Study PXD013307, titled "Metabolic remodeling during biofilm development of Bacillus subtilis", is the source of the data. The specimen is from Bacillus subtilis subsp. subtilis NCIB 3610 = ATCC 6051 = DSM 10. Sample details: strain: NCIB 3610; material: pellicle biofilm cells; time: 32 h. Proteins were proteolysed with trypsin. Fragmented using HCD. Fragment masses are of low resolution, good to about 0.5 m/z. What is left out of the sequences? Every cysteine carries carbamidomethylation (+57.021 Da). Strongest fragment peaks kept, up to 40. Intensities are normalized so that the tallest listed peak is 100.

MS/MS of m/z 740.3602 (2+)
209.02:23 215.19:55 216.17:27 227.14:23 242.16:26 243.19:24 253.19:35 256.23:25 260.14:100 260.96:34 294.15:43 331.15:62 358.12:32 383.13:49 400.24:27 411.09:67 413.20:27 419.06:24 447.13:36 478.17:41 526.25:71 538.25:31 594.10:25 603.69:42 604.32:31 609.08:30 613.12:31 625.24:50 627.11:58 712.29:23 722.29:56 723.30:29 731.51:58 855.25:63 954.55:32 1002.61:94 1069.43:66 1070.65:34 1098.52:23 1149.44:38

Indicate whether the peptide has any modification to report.
None.

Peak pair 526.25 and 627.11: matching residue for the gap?
The observed gap, 100.86, agrees with the residue mass of threonine (T), 101.05.

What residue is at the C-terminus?
K, lysine.

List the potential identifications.
DSAHDTIDFFALK
Estimated probability: 0.99

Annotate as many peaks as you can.
242.16 -> y2-18, 256.23 -> b3-18, 260.14 -> y2, 331.15 -> y3, 411.09 -> b4, 478.17 -> y4, 526.25 -> b5, 603.69 -> y10(2+), 609.08 -> b6-18, 625.24 -> y5, 627.11 -> b6, 712.29 -> a7, 731.51 -> precursor-18(2+), 855.25 -> b8, 954.55 -> y8, 1069.43 -> y9, 1149.44 -> b10

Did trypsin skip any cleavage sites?
Zero.

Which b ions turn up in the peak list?
b4, b5, b6, b8 and b10.